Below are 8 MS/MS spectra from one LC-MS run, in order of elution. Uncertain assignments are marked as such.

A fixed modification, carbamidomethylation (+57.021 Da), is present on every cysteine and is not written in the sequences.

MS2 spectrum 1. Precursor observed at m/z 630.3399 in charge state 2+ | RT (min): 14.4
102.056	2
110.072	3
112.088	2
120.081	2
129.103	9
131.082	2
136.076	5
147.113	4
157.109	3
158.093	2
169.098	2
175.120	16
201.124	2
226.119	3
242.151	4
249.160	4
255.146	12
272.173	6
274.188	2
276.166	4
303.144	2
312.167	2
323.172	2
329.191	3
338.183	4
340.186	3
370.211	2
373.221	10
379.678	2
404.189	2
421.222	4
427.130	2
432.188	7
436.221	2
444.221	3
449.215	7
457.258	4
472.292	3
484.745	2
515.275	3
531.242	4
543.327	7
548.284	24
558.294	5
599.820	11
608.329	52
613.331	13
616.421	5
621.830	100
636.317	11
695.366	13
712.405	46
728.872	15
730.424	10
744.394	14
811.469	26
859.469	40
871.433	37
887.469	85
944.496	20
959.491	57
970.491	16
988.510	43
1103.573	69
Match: unknown
Measured neutral mass: 1258.665 Da

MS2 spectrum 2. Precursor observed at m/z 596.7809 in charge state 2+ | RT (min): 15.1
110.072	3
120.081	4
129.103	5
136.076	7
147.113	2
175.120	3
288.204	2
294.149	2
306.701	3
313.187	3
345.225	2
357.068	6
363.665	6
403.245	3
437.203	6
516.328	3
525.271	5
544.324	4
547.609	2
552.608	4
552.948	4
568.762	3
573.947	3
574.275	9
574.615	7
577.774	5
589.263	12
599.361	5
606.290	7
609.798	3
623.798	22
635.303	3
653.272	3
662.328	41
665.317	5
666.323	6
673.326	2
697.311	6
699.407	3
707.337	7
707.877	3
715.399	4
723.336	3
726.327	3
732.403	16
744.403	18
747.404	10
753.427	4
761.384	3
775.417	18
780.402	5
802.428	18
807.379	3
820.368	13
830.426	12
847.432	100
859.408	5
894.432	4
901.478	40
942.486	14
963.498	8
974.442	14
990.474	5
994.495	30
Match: unidentified
Measured neutral mass: 1191.547 Da
Part of the spectrum fits: RVFITDDFHDM(+15.99)M(+15.99)PK (3+, m/z 595.28): 147.113 -> y1, 403.245 -> b3, 516.328 -> b4, 732.403 -> b6, 847.432 -> b7, 994.495 -> b8

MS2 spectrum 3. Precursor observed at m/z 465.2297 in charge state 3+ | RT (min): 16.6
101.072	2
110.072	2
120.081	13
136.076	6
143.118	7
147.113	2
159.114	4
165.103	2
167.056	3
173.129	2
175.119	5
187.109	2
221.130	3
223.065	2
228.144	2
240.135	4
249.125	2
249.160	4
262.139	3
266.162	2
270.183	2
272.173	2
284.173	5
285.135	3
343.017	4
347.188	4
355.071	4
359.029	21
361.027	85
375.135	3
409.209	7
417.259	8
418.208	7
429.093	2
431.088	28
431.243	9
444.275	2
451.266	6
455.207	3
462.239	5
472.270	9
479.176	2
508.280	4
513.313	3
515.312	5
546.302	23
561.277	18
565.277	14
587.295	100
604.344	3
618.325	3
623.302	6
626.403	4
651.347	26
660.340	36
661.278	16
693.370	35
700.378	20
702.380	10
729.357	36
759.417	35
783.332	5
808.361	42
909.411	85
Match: GAVASVTFDDFHK (prob. 35%)
Measured neutral mass: 1392.667 Da
Ions assigned: 147.113 -> y1, 284.173 -> y2, 431.243 -> y3, 808.361 -> y6, 909.411 -> y7, 455.207 -> y7 2+, 266.162 -> y2-H2O, 101.072 -> a2, 110.072 -> imm H, 120.081 -> imm F

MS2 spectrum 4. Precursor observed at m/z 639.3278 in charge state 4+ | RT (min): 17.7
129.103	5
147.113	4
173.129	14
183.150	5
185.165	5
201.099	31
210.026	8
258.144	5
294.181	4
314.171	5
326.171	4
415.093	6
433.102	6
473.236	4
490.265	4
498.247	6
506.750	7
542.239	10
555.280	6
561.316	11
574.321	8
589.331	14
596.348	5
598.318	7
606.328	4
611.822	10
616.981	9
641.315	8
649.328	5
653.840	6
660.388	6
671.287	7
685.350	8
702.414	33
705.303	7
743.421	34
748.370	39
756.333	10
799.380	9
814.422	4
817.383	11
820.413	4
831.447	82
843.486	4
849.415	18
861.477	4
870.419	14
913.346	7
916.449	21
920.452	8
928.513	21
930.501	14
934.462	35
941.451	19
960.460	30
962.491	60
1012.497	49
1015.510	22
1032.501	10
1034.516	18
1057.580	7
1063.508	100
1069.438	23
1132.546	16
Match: NLKEKCFVTQLACFLANQQNK (prob. 25%)
Measured neutral mass: 2553.282 Da
Ions assigned: 147.113 -> y1, 962.491 -> y8, 920.452 -> b7, 870.419 -> b14 2+, 473.236 -> y8-NH3 2+

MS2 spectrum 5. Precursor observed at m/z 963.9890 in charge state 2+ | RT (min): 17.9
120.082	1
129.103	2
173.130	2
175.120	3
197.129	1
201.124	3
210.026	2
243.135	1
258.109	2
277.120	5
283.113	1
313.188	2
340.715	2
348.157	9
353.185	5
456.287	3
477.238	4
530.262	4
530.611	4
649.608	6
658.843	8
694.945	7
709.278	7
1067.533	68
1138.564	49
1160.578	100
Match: TVFEALQAPACHENLVK (prob. 85%)
Precursor error: -1.8 ppm
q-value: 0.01
Measured neutral mass: 1925.963 Da
Residues whose order the peaks leave open: T1-V2, F3-E4, A5-Q7, P9-K17
Ions assigned: 1067.533 -> y9, 1138.564 -> y10, 201.124 -> b2, 477.238 -> b4, 129.103 -> y1-H2O, 456.287 -> y4-NH3, 530.262 -> b5-H2O, 173.130 -> a2, 277.120 -> int(FE), 313.188 -> int(ALQ), 348.157 -> int(FEA), 120.082 -> imm F

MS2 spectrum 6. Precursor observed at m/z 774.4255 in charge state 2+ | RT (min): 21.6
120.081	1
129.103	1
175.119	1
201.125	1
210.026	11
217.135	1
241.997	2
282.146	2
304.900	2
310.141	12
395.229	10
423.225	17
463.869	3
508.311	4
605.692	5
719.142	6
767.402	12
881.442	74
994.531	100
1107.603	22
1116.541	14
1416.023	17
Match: not identified
Measured neutral mass: 1546.836 Da

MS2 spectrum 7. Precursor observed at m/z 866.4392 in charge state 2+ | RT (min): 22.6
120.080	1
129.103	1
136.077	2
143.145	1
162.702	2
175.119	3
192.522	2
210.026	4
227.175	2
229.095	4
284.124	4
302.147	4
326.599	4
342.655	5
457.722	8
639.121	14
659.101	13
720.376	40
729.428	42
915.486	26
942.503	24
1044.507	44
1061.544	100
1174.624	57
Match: NNSELLNNLGNFINR (prob. 50%)
Measured neutral mass: 1730.864 Da
Ions assigned: 175.119 -> y1, 720.376 -> y6, 1061.544 -> y9, 1174.624 -> y10, 229.095 -> b2, 1044.507 -> y9-NH3, 227.175 -> int(LL), 120.080 -> imm F

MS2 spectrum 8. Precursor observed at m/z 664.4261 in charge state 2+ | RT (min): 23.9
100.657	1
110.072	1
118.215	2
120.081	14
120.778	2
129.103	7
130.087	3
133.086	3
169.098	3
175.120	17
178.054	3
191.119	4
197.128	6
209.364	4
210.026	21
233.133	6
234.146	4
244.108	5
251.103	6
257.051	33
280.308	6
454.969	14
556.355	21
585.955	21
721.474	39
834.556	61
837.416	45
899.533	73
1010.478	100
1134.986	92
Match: RPLILQLIFSK (prob. 55%)
Measured neutral mass: 1326.838 Da
Ions assigned: 234.146 -> y2, 721.474 -> b6, 834.556 -> b7, 129.103 -> y1-H2O, 130.087 -> y1-NH3, 120.081 -> imm F

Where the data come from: Cleavage enzyme: trypsin.